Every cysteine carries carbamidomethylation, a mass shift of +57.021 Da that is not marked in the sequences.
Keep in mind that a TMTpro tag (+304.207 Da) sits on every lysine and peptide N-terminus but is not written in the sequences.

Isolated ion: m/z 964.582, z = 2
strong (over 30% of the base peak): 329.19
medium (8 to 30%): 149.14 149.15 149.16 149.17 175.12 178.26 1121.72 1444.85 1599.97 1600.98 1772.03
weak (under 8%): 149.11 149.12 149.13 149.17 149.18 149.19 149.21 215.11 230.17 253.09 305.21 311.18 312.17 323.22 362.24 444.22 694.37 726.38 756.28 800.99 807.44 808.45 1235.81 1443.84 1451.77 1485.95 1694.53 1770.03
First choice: GIVKDIIHDPGR (0.99)
Modified residues: only the fixed ones
Molecular formula: C74[13C]14H148N20[15N]4O23
Cleavages seen: 6 of 11
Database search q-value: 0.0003
Observed mass: 1927.149 Da
Residues the ladder does not order: I2-D5, I7-H8, P10-G11
Assignments: {"y3": 329.19, "b5": 1121.72, "y1": 175.12, "b9": 1599.97, "y3-NH3": 312.17, "y7": 807.44, "y6": 694.37, "int. HD": 253.09, "y3-H2O": 311.18, "tag ion": 305.21, "y2-NH3": 215.11, "b1": 362.24, "y4": 444.22}

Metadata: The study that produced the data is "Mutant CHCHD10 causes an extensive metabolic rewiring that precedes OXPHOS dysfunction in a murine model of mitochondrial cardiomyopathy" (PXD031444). Organism of origin: Mus musculus. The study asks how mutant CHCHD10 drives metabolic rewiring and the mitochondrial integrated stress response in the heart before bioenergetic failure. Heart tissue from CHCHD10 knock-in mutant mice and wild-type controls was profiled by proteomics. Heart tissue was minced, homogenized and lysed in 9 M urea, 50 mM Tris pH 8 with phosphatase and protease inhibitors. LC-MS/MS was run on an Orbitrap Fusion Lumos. Recorded for this sample: material: heart. The peptides come from proteins digested with trypsin. Spectra were acquired by HCD fragmentation; the instrument was Orbitrap Fusion Lumos.